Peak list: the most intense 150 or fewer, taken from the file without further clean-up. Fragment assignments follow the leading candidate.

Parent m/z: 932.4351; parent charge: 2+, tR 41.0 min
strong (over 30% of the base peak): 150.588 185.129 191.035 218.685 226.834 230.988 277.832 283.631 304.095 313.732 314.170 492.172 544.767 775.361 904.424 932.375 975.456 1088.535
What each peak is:
* 904.424 = y7
* 975.456 = y8
* 1088.535 = y9
* 544.767 = y9++
* 185.129 = b2
* 314.170 = b3
Proposed peptide: IAEC[Carbamidomethyl]SSQLAEEEEK[Acetyl]AK
P(correct): 75%
Close rivals: IAEC[Carbamidomethyl]SSQLAEEEEKAK[Acetyl] (prob. 15%)
From protein: Myosin-10 (MYH10, P35580)
Position in protein: 1008-1023
Precursor neutral mass: 1862.856 Da

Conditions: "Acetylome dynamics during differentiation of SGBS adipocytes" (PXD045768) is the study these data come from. The material is from Homo sapiens. Sample conditions: strain: SGBS; material: differentiating adipocytes (cells); treatment: adipogenic differentiation; extract: acetyl-lysine immunoaffinity enriched peptides. The digestion used trypsin. Analysis was carried out on Q Exactive HF.